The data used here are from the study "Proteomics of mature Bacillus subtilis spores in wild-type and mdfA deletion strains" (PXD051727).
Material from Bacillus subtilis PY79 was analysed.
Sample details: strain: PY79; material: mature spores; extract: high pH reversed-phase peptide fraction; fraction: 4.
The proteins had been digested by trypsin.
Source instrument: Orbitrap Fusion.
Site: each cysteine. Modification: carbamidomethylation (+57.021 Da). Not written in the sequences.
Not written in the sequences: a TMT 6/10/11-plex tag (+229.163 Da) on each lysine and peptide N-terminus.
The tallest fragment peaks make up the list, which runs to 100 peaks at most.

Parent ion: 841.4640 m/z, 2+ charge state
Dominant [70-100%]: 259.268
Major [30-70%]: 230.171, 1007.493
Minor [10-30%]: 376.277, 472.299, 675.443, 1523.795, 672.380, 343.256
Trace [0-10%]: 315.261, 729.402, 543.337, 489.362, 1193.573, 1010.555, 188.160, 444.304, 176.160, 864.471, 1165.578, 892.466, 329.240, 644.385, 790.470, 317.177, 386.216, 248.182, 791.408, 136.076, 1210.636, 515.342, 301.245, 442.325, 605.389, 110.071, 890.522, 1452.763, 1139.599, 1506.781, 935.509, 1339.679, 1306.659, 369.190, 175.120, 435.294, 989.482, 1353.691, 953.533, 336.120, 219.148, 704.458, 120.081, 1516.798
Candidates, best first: {"LEAEGYDWIK": 0.99}
Modifications: only the fixed ones; Chemical formula: C73[13C]8H122N14[15N]2O22; Matched intensity: 59%; Bonds covered: 9 of 9; From protein: Vegetative protein 296 (sufC, P80866); Protein positions: 238-247; Species: Bacillus subtilis; Precursor neutral mass: 1680.913 Da; Order not fixed by the main ion series: none
Fragment annotation:
y_1	376.277
y_2	489.362
y_3	675.443
y_4	790.470
y_5	953.533
y_6	1010.555
y_7	1139.599
y_8	1210.636
y_9	1339.679
b_1	343.256
b_2	472.299
b_3	543.337
b_4	672.380
b_5	729.402
b_6	892.466
b_7	1007.493
b_8	1193.573
b_9	1306.659
b_7-H2O	989.482
a_1	315.261
a_2	444.304
a_3	515.342
a_4	644.385
a_6	864.471
a_8	1165.578
internal-GYD	336.120
imm. Y	136.076
cleaved tag	230.171